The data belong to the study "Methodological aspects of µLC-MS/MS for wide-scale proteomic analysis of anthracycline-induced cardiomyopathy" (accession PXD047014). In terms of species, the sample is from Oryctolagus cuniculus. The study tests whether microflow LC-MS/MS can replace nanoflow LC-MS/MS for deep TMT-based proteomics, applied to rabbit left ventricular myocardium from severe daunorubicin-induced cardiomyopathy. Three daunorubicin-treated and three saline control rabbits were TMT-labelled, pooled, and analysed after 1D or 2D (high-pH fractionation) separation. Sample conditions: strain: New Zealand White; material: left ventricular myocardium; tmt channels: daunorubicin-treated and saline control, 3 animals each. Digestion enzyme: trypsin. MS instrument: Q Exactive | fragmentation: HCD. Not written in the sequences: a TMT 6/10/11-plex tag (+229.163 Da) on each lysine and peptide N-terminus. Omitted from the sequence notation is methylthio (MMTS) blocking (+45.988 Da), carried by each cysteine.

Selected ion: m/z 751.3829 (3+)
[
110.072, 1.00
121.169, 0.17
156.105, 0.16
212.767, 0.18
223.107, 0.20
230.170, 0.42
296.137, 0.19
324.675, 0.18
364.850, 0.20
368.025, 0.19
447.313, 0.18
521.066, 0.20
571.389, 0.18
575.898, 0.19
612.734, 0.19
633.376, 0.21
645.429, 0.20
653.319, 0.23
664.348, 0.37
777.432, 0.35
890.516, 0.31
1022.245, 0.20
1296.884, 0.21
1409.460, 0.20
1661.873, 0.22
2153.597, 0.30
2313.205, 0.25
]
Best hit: SFAELLHQCWEADAK [0.90]
Modified residues: only the fixed ones
Elemental formula: C95[13C]8H156N22[15N]2O28S2
Bonds covered: 5 of 14
Measured neutral mass: 2251.127 Da
Order not shown by the fragments: S1-E4, H7-E11, A12-D13, A14-K15
Matched peaks:
imm. H	110.072
intact tag	230.170
y2	447.313
y4	633.376
b4	664.348
b5	777.432
b6	890.516